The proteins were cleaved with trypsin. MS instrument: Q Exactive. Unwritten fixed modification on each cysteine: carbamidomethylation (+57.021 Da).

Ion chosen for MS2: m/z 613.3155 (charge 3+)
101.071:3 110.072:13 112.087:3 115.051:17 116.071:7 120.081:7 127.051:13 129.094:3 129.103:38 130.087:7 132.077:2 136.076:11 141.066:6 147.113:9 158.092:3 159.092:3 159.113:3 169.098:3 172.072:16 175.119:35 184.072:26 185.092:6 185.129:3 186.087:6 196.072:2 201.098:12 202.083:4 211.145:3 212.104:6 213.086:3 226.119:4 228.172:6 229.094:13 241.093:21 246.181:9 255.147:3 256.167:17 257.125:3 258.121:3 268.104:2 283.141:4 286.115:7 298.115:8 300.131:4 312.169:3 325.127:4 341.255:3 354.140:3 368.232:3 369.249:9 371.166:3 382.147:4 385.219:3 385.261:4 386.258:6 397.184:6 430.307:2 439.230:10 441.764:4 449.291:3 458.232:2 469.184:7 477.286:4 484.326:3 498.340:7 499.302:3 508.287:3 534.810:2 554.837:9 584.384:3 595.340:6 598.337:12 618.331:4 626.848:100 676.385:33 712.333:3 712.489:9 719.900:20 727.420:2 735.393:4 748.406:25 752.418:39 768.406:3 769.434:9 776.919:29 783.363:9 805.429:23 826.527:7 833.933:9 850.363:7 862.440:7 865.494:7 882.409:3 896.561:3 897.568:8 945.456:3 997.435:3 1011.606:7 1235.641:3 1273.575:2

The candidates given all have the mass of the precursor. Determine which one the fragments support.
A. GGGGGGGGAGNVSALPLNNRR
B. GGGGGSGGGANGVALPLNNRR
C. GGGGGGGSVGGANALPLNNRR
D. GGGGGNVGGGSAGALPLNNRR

Option C. Matches (b and y ions) = 15 for A, 14 for B, 18 for C and 14 for D.

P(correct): 99%
Annotated peaks: 626.848 = y12²⁺, 752.418 = y6-NH3, 175.119 = y1, 676.385 = y13²⁺, 776.919 = y16²⁺, 184.072 = int. GGS-H2O, 748.406 = y15²⁺, 805.429 = y17²⁺, 719.900 = y14²⁺, 115.051 = b2, 172.072 = b3, 229.094 = b4, 598.337 = y11²⁺, 201.098 = a4, 439.230 = int. PLNN, 769.434 = y6, 833.933 = y18²⁺, 286.115 = b5, 865.494 = y7-NH3, 862.440 = y19²⁺, 469.184 = b8-H2O, 186.087 = int. AN, 325.127 = b6-H2O, 382.147 = b7-H2O, 441.764 = y7²⁺, 202.083 = int. GGS, 477.286 = y8²⁺, 300.131 = int. GGAN, 618.331 = y12-NH3²⁺, 211.145 = int. LP, 185.129 = int. AL, 158.092 = y1-NH3, 1235.641 = y12-NH3, 385.219 = y6²⁺, 257.125 = int. ANA, 768.406 = y16-NH3²⁺, 258.121 = a5, 112.087 = Imm-R-NH3, 268.104 = b5-H2O